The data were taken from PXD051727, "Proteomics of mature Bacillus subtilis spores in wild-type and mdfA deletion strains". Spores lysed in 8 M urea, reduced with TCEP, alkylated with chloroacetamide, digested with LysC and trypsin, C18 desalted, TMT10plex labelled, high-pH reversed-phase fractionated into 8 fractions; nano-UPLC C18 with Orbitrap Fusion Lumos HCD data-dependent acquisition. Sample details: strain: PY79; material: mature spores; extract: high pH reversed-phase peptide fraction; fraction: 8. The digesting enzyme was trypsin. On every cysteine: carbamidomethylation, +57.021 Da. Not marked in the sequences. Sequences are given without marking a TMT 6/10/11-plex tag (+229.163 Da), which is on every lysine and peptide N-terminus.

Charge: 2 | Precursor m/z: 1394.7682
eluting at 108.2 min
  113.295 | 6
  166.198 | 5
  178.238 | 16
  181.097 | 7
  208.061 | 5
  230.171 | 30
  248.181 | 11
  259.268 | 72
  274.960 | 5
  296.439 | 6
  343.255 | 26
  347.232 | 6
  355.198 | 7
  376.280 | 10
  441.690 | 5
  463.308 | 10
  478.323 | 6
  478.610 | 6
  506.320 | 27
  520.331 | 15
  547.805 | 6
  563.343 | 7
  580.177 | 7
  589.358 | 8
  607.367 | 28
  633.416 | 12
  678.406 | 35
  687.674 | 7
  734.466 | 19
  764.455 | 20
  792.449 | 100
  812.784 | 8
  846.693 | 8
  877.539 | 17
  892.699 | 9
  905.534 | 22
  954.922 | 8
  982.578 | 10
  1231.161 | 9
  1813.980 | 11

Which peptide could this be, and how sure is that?
LYTANIPTYPSGLWTFTIGSK (0.99)

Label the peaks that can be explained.
376.280: y1 | 463.308: y2 | 520.331: y3 | 633.416: y4 | 734.466: y5 | 982.578: y7 | 343.255: b1 | 506.320: b2 | 607.367: b3 | 678.406: b4 | 792.449: b5 | 905.534: b6 | 589.358: b3-H2O | 478.323: a2 | 764.455: a5 | 877.539: a6 | 355.198: int. PSGL | 230.171: whole tag

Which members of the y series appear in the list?
y1, y2, y3, y4, y5 and y7.

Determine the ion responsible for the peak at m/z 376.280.
m/z 376.280 is due to y1, that is, the last residue (K), charge 1+.

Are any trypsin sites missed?
There are none.